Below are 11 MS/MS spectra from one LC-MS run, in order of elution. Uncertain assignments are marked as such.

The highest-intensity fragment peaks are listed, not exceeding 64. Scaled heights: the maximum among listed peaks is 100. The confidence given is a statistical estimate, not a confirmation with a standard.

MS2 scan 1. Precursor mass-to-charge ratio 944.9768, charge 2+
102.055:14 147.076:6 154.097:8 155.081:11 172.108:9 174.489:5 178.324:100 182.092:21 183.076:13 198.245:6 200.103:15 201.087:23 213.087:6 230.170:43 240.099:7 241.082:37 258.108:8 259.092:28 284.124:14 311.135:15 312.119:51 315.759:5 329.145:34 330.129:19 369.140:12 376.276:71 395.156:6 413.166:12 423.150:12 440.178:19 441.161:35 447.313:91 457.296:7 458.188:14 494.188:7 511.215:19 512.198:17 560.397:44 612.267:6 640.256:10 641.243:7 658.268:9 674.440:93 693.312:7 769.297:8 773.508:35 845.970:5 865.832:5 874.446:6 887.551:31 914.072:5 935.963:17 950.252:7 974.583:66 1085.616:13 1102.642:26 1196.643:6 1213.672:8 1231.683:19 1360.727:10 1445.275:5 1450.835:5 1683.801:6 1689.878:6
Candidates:
1. QAEEAEEQSNVNLAK(+229.16) (secure)
Modified residues: a TMT 6/10/11-plex tag on K15 | Formula: C75[13C]4H130N21[15N]O31 | Theoretical neutral mass: 1887.9377 Da | Error: +0.7 ppm | Backbone bonds with an ion: 13 of 14
Ion assignments: 102.055 [imm(E)], 172.108 [a2+], 182.092 [b2-H2O+], 183.076 [b2-NH3+], 200.103 [b2+], 201.087 [int. AE], 230.170 [cleaved tag], 240.099 [int. EQ-H2O], 241.082 [int. EE-H2O], 258.108 [int. EQ], 259.092 [int. EE], 311.135 [b3-H2O+], 312.119 [b3-NH3+], 329.145 [b3+], 330.129 [int. AEE], 376.276 [y1+], 440.178 [b4-H2O+], 441.161 [b4-NH3+], 447.313 [y2+], 458.188 [b4+], 511.215 [b5-H2O+], 512.198 [b5-NH3+], 560.397 [y3+], 640.256 [b6-H2O+], 641.243 [b6-NH3+], 658.268 [b6+], 674.440 [y4+], 769.297 [b7-H2O+], 773.508 [y5+], 887.551 [y6+], 935.963 [parent-H2O++], 974.583 [y7+], 1085.616 [y8-NH3+], 1102.642 [y8+], 1213.672 [y9-H2O+], 1231.683 [y9+], 1360.727 [y10+]

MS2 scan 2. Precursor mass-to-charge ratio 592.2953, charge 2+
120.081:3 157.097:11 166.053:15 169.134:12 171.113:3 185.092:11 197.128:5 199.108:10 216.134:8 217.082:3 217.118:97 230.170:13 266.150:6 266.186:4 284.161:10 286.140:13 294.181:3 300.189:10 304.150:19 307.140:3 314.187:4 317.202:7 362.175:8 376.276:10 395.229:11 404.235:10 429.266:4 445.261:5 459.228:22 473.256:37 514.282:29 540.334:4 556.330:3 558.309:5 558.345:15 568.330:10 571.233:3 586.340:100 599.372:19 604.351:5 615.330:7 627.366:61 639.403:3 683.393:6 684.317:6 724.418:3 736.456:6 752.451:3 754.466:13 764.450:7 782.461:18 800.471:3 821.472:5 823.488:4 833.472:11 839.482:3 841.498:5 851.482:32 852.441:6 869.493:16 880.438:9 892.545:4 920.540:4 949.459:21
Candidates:
1. (+229.16)-SSS(+79.97)LPVSPT (secure)
Modified residues: a TMT 6/10/11-plex tag on the N-terminus and phosphorylation on S3 | Formula: C45[13C]4H84N10[15N]O20P | Theoretical neutral mass: 1182.5736 Da | Error: +2.0 ppm | Backbone bonds with an ion: 6 of 8 | Source protein: Transmembrane protein 233 (Tmem233, A0A0A0MQE1) | Position in protein: 15-23
Ion assignments: 157.097 [int. SP-CO], 169.134 [int. PV-CO], 185.092 [int. SP], 197.128 [int. PV], 199.108 [y2-H2O+], 217.118 [y2+], 230.170 [cleaved tag], 266.150 [int. PVS-H2O], 284.161 [int. PVS], 286.140 [y3-H2O+], 304.150 [y3+], 317.202 [b1+], 404.235 [b2+], 473.256 [b3-H3PO4+], 571.233 [b3+], 586.340 [b4-H3PO4+], 683.393 [b5-H3PO4+], 684.317 [b4+], 782.461 [b6-H3PO4+], 852.441 [a6+], 869.493 [b7-H3PO4+], 880.438 [b6+], 949.459 [b7-H2O+]

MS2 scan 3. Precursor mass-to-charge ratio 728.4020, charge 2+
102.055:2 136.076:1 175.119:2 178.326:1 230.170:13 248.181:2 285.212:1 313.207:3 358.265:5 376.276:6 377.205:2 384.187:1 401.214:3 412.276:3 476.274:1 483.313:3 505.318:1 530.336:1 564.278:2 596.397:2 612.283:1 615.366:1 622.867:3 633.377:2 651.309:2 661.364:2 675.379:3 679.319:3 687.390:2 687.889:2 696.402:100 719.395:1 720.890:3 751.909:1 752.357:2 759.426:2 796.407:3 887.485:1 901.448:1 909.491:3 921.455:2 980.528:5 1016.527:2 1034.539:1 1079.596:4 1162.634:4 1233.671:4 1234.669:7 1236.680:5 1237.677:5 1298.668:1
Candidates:
1. (+229.16)-M(+15.99)VALM(+31.99)QEK(+229.16) (uncertain)
Ion assignments: 102.055 [imm(E)], 230.170 [cleaved tag], 358.265 [y1-H2O+], 376.276 [y1+], 377.205 [b1+], 412.276 [b2-CH4SO+], 476.274 [b2+], 483.313 [b3-CH4SO+], 505.318 [y2+], 596.397 [b4-CH4SO+], 615.366 [y3-H2O+], 633.377 [y3+], 696.402 [parent-CH4SO++], 719.395 [parent-H2O++], 759.426 [b5-CH4SO+], 796.407 [y4+], 887.485 [b6-CH4SO+], 909.491 [y5+], 980.528 [y6+], 1016.527 [b7-CH4SO+], 1079.596 [y7+]

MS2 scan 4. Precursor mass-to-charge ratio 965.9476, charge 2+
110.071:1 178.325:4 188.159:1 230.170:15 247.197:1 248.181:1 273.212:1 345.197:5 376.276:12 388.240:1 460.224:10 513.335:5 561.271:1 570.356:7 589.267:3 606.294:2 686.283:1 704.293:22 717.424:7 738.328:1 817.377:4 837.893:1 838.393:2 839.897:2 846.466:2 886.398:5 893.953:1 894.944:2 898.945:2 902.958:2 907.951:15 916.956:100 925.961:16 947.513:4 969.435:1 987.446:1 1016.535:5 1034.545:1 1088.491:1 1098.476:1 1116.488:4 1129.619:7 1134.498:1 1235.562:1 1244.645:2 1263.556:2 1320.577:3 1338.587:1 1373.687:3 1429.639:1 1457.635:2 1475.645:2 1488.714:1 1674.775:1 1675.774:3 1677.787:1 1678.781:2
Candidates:
1. (+229.16)-DDEDIS(+79.97)TEFGHK(+229.16) (secure)
Modified residues: a TMT 6/10/11-plex tag on the N-terminus, phosphorylation on S6 and a TMT 6/10/11-plex tag on K12 | Formula: C74[13C]8H126N17[15N]2O32P | Theoretical neutral mass: 1929.8763 Da | Error: +2.3 ppm | Backbone bonds with an ion: 11 of 11 | Source protein: Histidine-rich calcium-binding protein (Hrc, Q9WVE4) | Position in protein: 469-480
Ion assignments: 110.071 [imm(H)], 230.170 [cleaved tag], 345.197 [b1+], 376.276 [y1+], 460.224 [b2+], 513.335 [y2+], 561.271 [a3+], 570.356 [y3+], 589.267 [b3+], 686.283 [b4-H2O+], 704.293 [b4+], 717.424 [y4+], 817.377 [b5+], 846.466 [y5+], 886.398 [b6-H3PO4+], 916.956 [parent-H3PO4++], 947.513 [y6+], 987.446 [b7-H3PO4+], 1016.535 [y7-H3PO4+], 1116.488 [b8-H3PO4+], 1129.619 [y8-H3PO4+], 1244.645 [y9-H3PO4+], 1263.556 [b9-H3PO4+], 1320.577 [b10-H3PO4+], 1373.687 [y10-H3PO4+], 1457.635 [b11-H3PO4+], 1488.714 [y11-H3PO4+]

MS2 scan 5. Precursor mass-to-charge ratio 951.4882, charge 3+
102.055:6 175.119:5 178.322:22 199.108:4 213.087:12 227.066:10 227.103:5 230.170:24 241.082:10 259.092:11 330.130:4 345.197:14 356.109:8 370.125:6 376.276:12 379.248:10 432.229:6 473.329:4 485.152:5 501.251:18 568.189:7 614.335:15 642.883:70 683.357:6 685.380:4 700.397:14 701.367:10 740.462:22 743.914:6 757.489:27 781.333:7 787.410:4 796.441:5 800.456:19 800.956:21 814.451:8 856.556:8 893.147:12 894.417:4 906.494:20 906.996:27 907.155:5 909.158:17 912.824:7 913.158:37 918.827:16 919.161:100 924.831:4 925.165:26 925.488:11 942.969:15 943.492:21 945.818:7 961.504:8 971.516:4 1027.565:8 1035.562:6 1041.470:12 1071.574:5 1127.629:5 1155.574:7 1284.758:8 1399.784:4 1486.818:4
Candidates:
1. (+229.16)-DSS(+79.97)ISLEPDLSNGGSNIVPQRK(+229.16) via the M+1 peak (probable)
Modified residues: a TMT 6/10/11-plex tag on the N-terminus, phosphorylation on S3 and a TMT 6/10/11-plex tag on K22 | Formula: C112[13C]8H202N31[15N]2O44P | Theoretical neutral mass: 2850.4530 Da | Backbone bonds with an ion: 7 of 21 | Source protein: Cardiomyopathy-associated protein 5 (Cmya5, Q70KF4) | Position in protein: 264-285
Ion assignments: 102.055 [imm(E)], 230.170 [cleaved tag], 345.197 [b1+], 376.276 [y1+], 379.248 [y4++], 432.229 [b2+], 501.251 [b3-H3PO4+], 614.335 [b4-H3PO4+], 642.883 [y10++], 701.367 [b5-H3PO4+], 740.462 [y4-NH3+], 757.489 [y4+], 781.333 [b5-H2O+], 814.451 [b6-H3PO4+], 856.556 [y5+], 894.417 [b6-H2O+], 943.492 [b7-H3PO4+], 1041.470 [b7+], 1155.574 [b9-H3PO4+], 1284.758 [y10+]

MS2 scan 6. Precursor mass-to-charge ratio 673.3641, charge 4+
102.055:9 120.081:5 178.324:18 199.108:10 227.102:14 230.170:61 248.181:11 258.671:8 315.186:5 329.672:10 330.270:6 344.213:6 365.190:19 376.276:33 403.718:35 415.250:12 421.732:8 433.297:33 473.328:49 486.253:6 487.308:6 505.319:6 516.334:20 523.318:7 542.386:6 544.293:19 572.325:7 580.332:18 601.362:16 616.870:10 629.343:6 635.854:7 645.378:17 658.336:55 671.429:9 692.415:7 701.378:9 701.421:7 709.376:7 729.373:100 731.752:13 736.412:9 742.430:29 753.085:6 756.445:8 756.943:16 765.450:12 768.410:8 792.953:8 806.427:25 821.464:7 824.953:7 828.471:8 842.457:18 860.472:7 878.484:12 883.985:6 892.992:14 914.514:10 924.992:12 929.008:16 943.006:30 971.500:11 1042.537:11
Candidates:
1. (+229.16)-NAENAIEALK(+229.16)ENEPEM(+15.99)GK(+229.16) (favoured)
Ion assignments: 102.055 [imm(E)], 199.108 [int. EP-CO], 227.102 [int. EP], 230.170 [cleaved tag], 344.213 [b1+], 376.276 [y1+], 403.718 [y5++], 415.250 [b2+], 433.297 [y2+], 487.308 [int. K(+229.16)E], 516.334 [y3-CH4SO+], 542.386 [int. ALK(+229.16)], 544.293 [b3+], 580.332 [y3+], 645.378 [y4-CH4SO+], 658.336 [b4+], 671.429 [int. EALK(+229.16)], 701.378 [a5+], 709.376 [y4+], 729.373 [b5+], 736.412 [y9-CH4SO++], 742.430 [y5-CH4SO+], 756.943 [b10++], 768.410 [y9++], 792.953 [y10-CH4SO++], 806.427 [y5+], 821.464 [b11++], 824.953 [y10++], 828.471 [y11-CH4SO++], 842.457 [b6+], 860.472 [y11++], 878.484 [b12++], 892.992 [y12-CH4SO++], 924.992 [y12++], 943.006 [b13++], 971.500 [b7+], 1042.537 [b8+]

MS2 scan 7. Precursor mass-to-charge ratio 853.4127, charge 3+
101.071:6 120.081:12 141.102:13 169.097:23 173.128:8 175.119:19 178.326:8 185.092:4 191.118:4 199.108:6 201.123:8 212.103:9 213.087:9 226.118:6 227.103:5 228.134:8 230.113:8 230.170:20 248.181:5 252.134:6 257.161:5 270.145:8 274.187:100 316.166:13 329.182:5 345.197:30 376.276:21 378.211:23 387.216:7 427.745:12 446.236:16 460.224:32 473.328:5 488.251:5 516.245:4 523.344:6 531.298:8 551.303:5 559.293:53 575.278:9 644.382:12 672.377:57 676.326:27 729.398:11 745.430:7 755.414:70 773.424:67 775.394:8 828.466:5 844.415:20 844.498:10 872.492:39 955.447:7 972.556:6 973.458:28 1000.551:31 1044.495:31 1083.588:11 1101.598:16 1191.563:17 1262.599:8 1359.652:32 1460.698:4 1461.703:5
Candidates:
1. (+229.16)-N(+0.98)DVITVQTPAFAES(+79.97)VTEGDVR (probable)
Modified residues: a TMT 6/10/11-plex tag on the N-terminus, deamidation on N1 and phosphorylation on S14 | Formula: C104[13C]4H174N26[15N]O42P | Theoretical neutral mass: 2557.2152 Da | Error: +0.4 ppm | Backbone bonds with an ion: 14 of 20 | Source protein: Dihydrolipoyllysine-residue succinyltransferase component of 2-oxoglutarate dehydrogenase complex, mitochondrial (Dlst, Q9D2G2) | Position in protein: 69-89
Ion assignments: 101.071 [imm(Q)], 120.081 [imm(F)], 141.102 [int. PA-CO], 169.097 [int. PA], 173.128 [int. TV-CO], 175.119 [y1+], 199.108 [int. TP], 201.123 [int. TV], 212.103 [int. QT-H2O], 228.134 [int. VQ], 230.113 [int. QT], 230.170 [cleaved tag], 252.134 [int. TPA-H2O], 257.161 [y2-NH3+], 270.145 [int. TPA], 274.187 [y2+], 316.166 [int. PAF], 329.182 [int. TVQ], 345.197 [b1+], 446.236 [y4+], 460.224 [b2+], 516.245 [int. PAFAE], 531.298 [a3+], 559.293 [b3+], 575.278 [y5+], 644.382 [a4+], 672.377 [b4+], 676.326 [y6+], 745.430 [a5+], 755.414 [b5-H2O+], 773.424 [b5+], 775.394 [y7+], 844.415 [y8-H3PO4+], 844.498 [a6+], 872.492 [b6+], 972.556 [a7+], 973.458 [y9-H3PO4+], 1000.551 [b7+], 1044.495 [y10-H3PO4+], 1083.588 [b8-H2O+], 1101.598 [b8+], 1191.563 [y11-H3PO4+], 1262.599 [y12-H3PO4+], 1359.652 [y13-H3PO4+], 1460.698 [y14-H3PO4+], 1461.703 [y14-H3PO4+ isotope]

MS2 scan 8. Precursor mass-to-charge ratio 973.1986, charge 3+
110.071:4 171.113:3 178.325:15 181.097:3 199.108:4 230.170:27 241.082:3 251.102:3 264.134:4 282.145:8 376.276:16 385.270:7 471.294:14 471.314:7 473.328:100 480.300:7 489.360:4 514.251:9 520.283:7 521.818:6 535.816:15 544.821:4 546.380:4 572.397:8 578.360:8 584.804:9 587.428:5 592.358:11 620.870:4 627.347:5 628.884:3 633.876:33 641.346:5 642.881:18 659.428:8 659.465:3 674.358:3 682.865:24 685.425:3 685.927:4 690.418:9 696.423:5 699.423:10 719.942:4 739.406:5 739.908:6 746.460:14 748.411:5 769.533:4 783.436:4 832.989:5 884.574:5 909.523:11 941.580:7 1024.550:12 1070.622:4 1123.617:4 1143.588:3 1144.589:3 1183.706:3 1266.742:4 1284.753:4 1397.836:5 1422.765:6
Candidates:
1. (+229.16)-K(+229.16)LSGDQ(+0.98)IT(+79.97)LPTTVDYSSVPK(+229.16) (probable)
Modified residues: a TMT 6/10/11-plex tag on the N-terminus, a TMT 6/10/11-plex tag on K1, deamidation on Q6, phosphorylation on T8 and a TMT 6/10/11-plex tag on K20 | Formula: C119[13C]12H217N25[15N]3O43P | Theoretical neutral mass: 2916.5706 Da | Error: +1.2 ppm | Backbone bonds with an ion: 12 of 19 | Source protein: Receptor-binding cancer antigen expressed on SiSo cells (Ebag9, Q9D0V7) | Position in protein: 34-53
Ion assignments: 171.113 [int. PT-CO], 181.097 [int. PT-H2O], 199.108 [int. PT], 230.170 [cleaved tag], 251.102 [int. YS], 376.276 [y1+], 385.270 [b3-H2O++], 471.294 [b5-H2O++], 473.328 [y2+], 480.300 [b5++], 514.251 [int. PTTVD], 535.816 [b6-H2O++], 544.821 [b6++], 572.397 [y3+], 587.428 [b1+], 592.358 [b7-H2O++], 642.881 [b8-H3PO4++], 659.428 [y4+], 682.865 [b8-H2O++], 699.423 [b9-H3PO4++], 739.406 [b9-H2O++], 739.908 [b9-H2O++ isotope], 746.460 [y5+], 748.411 [b9++], 769.533 [b3-H2O+], 909.523 [y6+], 941.580 [b5-H2O+], 1024.550 [y7+], 1070.622 [b6-H2O+], 1123.617 [y8+], 1183.706 [b7-H2O+], 1284.753 [b8-H3PO4+], 1397.836 [b9-H3PO4+], 1422.765 [y11+]

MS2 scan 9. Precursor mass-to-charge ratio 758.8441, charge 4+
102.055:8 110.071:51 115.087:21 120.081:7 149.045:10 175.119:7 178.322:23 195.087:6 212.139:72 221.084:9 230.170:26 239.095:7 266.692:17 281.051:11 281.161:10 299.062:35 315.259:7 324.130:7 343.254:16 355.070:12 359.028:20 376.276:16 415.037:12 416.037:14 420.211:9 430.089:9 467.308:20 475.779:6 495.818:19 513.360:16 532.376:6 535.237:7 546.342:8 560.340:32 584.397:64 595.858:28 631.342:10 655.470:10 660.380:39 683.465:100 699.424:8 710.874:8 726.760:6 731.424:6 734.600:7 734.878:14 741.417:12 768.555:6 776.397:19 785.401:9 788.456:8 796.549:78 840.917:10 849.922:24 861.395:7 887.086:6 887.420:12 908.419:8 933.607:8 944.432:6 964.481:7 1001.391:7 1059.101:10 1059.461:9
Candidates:
1. (+229.16)-LGLAVIHGEAQC(+45.99)TELDM(+15.99)DDGRHS(+79.97)PP (probable)
2. (+229.16)-LGLAVIHGEAQC(+45.99)T(+79.97)ELDM(+15.99)DDGRHSPP (outside chance)
Modified residues: a TMT 6/10/11-plex tag on the N-terminus, methylthio (MMTS) blocking on C12, oxidation on M17 and phosphorylation on S23 | Formula: C120[13C]4H200N34[15N]O45PS3 | Theoretical neutral mass: 3031.3442 Da | Error: +1.0 ppm | Backbone bonds with an ion: 9 of 24 | Source protein: Phosphoribosyl pyrophosphate synthase-associated protein 1 (Prpsap1, Q9D0M1) | Position in protein: 193-217
Ion assignments, taking the likeliest candidate: 102.055 [imm(E)], 110.071 [imm(H)], 195.087 [int. HG], 230.170 [cleaved tag], 315.259 [a1+], 324.130 [int. HGE], 343.254 [b1+], 467.308 [b7++], 495.818 [b8++], 513.360 [b3+], 560.340 [b9++], 584.397 [b4+], 595.858 [b10++], 655.470 [a5+], 683.465 [b5+], 768.555 [a6+], 776.397 [b13-NH3++], 796.549 [b6+], 840.917 [b14-NH3++], 933.607 [b7+], 1001.391 [y18-H3PO4++]

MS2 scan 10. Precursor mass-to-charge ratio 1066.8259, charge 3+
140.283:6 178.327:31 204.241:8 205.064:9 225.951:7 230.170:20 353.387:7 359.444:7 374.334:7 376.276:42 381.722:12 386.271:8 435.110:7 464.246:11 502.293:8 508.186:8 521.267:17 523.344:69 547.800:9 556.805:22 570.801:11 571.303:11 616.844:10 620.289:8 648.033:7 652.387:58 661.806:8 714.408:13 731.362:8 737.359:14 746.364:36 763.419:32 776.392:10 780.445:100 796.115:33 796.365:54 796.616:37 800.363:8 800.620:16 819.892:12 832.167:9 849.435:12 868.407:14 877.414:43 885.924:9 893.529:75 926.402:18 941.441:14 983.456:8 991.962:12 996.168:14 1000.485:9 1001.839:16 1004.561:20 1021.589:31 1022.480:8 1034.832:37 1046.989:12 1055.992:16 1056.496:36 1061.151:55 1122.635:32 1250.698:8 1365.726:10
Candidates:
1. (+229.16)-RIEGGS(+79.97)S(+79.97)N(+0.98)VFSM(+15.99)FEQTQIQEFK(+229.16) via the M+1 peak (outside chance)
2. (+229.16)-RIEGGSS(+79.97)NVFS(+79.97)M(+15.99)FEQTQIQEFK(+229.16) via the M+2 peak (outside chance)
3. (+229.16)-RIEGGS(+79.97)SNVFS(+79.97)M(+15.99)FEQTQIQEFK(+229.16) via the M+2 peak (outside chance)
4. (+229.16)-RIEGGS(+79.97)S(+79.97)NVFSM(+15.99)FEQTQIQEFK(+229.16) via the M+2 peak (outside chance)
Ion assignments, taking the likeliest candidate: 230.170 [cleaved tag], 376.276 [y1+], 381.722 [y4-H2O++], 386.271 [b1+], 502.293 [y6-H2O++], 523.344 [y2+], 616.844 [y8-H2O++], 652.387 [y3+], 763.419 [y4-NH3+], 780.445 [y4+], 893.529 [y5+], 1004.561 [y6-NH3+], 1021.589 [y6+], 1122.635 [y7+], 1250.698 [y8+]

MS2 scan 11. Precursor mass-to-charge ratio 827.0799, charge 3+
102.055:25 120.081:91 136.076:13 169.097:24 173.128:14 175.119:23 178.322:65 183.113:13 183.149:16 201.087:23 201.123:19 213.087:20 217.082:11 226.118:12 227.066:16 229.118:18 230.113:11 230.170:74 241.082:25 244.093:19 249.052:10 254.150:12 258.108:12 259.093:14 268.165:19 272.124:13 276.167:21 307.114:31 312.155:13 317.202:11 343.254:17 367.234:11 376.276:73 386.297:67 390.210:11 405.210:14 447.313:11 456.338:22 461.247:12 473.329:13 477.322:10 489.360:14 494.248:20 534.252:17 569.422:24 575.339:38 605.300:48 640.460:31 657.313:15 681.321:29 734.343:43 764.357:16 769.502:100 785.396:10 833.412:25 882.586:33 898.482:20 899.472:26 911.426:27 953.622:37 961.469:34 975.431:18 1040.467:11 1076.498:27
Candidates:
1. (+229.16)-LLIAELAISAC(+45.99)EFM(+15.99)FEETR via the M+2 peak (secure)
Modified residues: a TMT 6/10/11-plex tag on the N-terminus, methylthio (MMTS) blocking on C11 and oxidation on M14 | Formula: C107[13C]4H178N23[15N]O33S3 | Theoretical neutral mass: 2476.2255 Da | Backbone bonds with an ion: 13 of 18 | Source protein: Long-chain specific acyl-CoA dehydrogenase, mitochondrial (Acadl, P51174) | Position in protein: 293-311
Ion assignments: 102.055 [imm(E)], 120.081 [imm(F)], 175.119 [y1+], 230.170 [cleaved tag], 276.167 [y2+], 343.254 [b1+], 405.210 [y3+], 456.338 [b2+], 534.252 [y4+], 569.422 [b3+], 640.460 [b4+], 681.321 [y5+], 764.357 [y6-CH4SO+], 769.502 [b5+], 882.586 [b6+], 911.426 [y7-CH4SO+], 953.622 [b7+], 975.431 [y7+], 1040.467 [y8-CH4SO+]

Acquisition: This sample is of Mus musculus origin. The study asks how the natural compound Corylin delays aging in mice, using proteome, phosphoproteome and lysine acetylome profiling of quadriceps, kidney and liver from male and female mice. Young, aged, and aged Corylin-treated mice are compared, with samples multiplexed by TMT 10-plex labeling alongside a pooled reference channel. These runs are the phosphoproteome part. Proteolysis was carried out with trypsin. Tandem mass spectra were obtained on Orbitrap Fusion Lumos.